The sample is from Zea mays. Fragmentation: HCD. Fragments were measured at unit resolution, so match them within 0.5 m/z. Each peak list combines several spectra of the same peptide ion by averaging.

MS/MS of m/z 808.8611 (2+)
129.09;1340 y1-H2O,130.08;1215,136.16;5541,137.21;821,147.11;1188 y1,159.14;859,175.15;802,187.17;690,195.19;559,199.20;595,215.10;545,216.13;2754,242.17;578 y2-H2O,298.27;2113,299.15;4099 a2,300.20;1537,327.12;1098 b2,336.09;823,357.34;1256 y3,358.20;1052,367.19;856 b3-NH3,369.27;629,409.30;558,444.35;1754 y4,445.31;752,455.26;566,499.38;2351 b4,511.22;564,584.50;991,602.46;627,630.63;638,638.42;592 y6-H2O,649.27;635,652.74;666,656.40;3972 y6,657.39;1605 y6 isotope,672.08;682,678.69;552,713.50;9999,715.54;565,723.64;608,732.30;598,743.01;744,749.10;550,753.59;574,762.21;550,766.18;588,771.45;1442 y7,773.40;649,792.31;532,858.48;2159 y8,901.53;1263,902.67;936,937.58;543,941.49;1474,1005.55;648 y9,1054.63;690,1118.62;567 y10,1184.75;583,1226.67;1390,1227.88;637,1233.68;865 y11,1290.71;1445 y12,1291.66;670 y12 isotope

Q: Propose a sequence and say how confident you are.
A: {"YYGDLM[Oxidation]SDPDSPLK": 0.99}

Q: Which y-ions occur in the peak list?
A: y1, y3, y4, y6, y7, y8, y9, y10, y11 and y12.